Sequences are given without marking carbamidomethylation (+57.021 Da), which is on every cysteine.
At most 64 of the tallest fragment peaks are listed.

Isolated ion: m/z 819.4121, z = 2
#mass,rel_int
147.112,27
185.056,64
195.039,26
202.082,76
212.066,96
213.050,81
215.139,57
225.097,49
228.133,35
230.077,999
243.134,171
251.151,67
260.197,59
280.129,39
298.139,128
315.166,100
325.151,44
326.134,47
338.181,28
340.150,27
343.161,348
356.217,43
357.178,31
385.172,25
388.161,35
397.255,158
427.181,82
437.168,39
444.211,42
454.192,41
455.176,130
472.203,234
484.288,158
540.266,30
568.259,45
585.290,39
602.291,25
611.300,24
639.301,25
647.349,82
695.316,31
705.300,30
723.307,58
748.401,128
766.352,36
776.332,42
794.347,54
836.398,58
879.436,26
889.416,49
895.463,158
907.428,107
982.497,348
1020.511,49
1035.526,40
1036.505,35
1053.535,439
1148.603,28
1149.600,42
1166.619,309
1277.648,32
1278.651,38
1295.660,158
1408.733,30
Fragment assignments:
ion	m/z
y1	147.112
a2	202.082
b2-18	212.066
b2-17	213.050
internal LQ(deam)-28	215.139
internal SH	225.097
internal NL	228.133
b2	230.077
internal LQ(deam)	243.134
internal HI	251.151
y2	260.197
a3	315.166
b3-18	325.151
b3-17	326.134
internal SHI	338.181
b3	343.161
internal LQ(deam)L	356.217
internal NLQ(deam)	357.178
internal YSH	388.161
y3	397.255
a4	444.211
b4-18	454.192
b4-17	455.176
b4	472.203
y4	484.288
b5-17	568.259
b5	585.290
b6-17	639.301
y5	647.349
y6	748.401
y7	895.463
y8	982.497
y9-18	1035.526
y9-17	1036.505
y9	1053.535
y10-18	1148.603
y10-17	1149.600
y10	1166.619
y11-18	1277.648
y11-18 13C	1278.651
y11	1295.660
y12	1408.733
Match: DNLQ(deam)LASFTYSHIK - 0.99
Mods: deamidation on Q4 | Elemental formula: C74H112N18O24 | Monoisotopic mass: 1636.8097 Da | Mass error: -0.0 ppm | Backbone bonds with an ion: 12 of 13 | Measured neutral mass: 1636.810 Da

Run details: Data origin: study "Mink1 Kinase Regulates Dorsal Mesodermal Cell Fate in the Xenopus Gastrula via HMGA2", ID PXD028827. Species sampled: Xenopus tropicalis. Conditions of this sample: material: whole embryo lysate, soluble fraction; genotype: wild type; treatment: uninjected control; time: stage 11.5. The data come from LTQ Orbitrap Elite.